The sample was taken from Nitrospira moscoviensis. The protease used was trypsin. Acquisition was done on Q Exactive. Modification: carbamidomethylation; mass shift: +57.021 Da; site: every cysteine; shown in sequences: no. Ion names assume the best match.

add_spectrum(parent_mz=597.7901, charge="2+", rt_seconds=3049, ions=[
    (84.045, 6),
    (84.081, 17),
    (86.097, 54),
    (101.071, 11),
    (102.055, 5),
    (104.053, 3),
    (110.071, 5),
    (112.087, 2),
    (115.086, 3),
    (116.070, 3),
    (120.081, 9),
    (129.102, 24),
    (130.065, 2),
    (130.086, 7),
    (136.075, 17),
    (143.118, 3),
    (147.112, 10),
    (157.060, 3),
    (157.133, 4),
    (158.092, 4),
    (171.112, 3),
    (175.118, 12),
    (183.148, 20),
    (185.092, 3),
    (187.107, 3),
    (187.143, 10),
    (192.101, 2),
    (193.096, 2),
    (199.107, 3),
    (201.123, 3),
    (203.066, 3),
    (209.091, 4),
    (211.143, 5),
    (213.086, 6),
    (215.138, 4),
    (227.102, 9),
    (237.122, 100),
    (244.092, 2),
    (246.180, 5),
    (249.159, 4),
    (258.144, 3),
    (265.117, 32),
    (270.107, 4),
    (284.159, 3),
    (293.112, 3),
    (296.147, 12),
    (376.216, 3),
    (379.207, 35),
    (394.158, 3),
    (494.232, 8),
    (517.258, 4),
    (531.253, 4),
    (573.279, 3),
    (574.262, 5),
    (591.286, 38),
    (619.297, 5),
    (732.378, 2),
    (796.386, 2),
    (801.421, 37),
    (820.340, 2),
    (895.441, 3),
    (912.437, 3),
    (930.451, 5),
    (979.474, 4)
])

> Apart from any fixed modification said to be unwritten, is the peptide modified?
Yes. Modification list: deamidation on N7.

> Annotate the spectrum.
y(1) 175.118, y(3) 379.207, y(4) 494.232, y(5) 591.286, y(5)++ 296.147, y(7) 801.421, b(2) 265.117, b(3) 394.158, y(1)-NH3 158.092, y(5)-NH3 574.262, a(2) 237.122, internal-PI-CO 183.148, internal-PN(+0.98)-CO 185.092, internal-EP-CO 199.107, internal-EP-H2O 209.091, internal-PI 211.143, internal-PN(+0.98) 213.086, internal-EP 227.102, internal-PN(+0.98)G 270.107, internal-YE 293.112, imm E-H2O 84.045, imm L/I 86.097, imm E 102.055, imm R-NH3 112.087, imm F 120.081, imm Y 136.075

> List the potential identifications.
TYEPIPN(+0.98)GFR (very high, 99%)

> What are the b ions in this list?
b2 and b3.

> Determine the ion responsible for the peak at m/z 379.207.
The ion y(3) gives the peak at m/z 379.207; it corresponds to the last 3 residues (GFR), charge 1+.